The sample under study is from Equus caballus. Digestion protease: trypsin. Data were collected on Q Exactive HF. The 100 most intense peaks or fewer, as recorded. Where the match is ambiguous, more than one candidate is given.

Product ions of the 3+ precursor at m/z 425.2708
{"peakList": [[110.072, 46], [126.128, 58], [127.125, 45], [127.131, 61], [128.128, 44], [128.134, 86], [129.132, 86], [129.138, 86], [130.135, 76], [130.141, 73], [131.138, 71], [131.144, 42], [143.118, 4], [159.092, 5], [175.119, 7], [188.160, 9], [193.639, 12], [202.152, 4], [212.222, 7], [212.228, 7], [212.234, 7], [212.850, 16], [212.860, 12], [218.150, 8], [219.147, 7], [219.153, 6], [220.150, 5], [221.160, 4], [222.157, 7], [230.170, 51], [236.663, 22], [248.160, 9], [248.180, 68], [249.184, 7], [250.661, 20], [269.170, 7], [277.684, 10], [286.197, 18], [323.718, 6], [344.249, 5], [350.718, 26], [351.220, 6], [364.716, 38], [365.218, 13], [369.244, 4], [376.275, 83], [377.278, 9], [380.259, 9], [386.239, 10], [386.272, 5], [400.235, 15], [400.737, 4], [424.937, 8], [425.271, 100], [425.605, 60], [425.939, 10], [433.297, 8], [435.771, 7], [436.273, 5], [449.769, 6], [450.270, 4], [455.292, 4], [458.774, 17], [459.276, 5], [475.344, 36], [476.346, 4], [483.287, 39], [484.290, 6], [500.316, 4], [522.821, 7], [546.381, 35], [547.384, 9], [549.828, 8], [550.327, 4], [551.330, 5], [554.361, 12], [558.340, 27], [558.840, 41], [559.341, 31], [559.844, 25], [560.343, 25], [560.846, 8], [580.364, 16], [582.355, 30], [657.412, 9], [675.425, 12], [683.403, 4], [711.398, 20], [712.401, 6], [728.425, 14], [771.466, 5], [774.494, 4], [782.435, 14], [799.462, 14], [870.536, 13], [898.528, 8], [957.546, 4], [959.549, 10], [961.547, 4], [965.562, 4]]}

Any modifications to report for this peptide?
Yes, record a TMT 6/10/11-plex tag on the N-terminus and a TMT 6/10/11-plex tag on K7.

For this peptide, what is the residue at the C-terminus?
Lysine (K).

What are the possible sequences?
#1 [TMT6plex]-RNVEAVK[TMT6plex] - 0.99

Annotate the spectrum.
376.28: y1; 475.34: y2; 546.38: y3; 675.43: y4; 774.49: y5; 386.27: b1; 193.64: b1^2; 500.32: b2; 250.66: b2^2; 728.43: b4; 364.72: b4^2; 799.46: b5; 400.24: b5^2; 898.53: b6; 449.77: b6^2; 657.41: y4-H2O; 483.29: b2-NH3; 582.36: b3-NH3; 711.40: b4-NH3; 782.44: b5-NH3; 771.47: a5; 870.54: a6; 425.27: parent^3; 230.17: tag ion; 126.13: reporter; 127.13: reporter; 127.13: reporter; 128.13: reporter; 128.13: reporter; 129.13: reporter; 129.14: reporter; 130.14: reporter; 130.14: reporter; 131.14: reporter; 131.14: reporter; 365.22: b4^2+i; 377.28: y1+i; 400.74: b5^2+i; 425.61: parent^3+i; 425.94: parent^3+2i; 450.27: b6^2+i; 476.35: y2+i; 484.29: b2-NH3+i; 547.38: y3+i; 712.40: b4-NH3+i

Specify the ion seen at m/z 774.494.
The ion at m/z 774.494 is y5, corresponding to the last 5 residues (VEAVK), charge 1+.

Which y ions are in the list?
y1, y2, y3, y4 and y5.

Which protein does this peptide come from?
Myosin-1 (MYH1, Q8MJV0), residues 1835 to 1841; number of other genes with the same peptide: 1.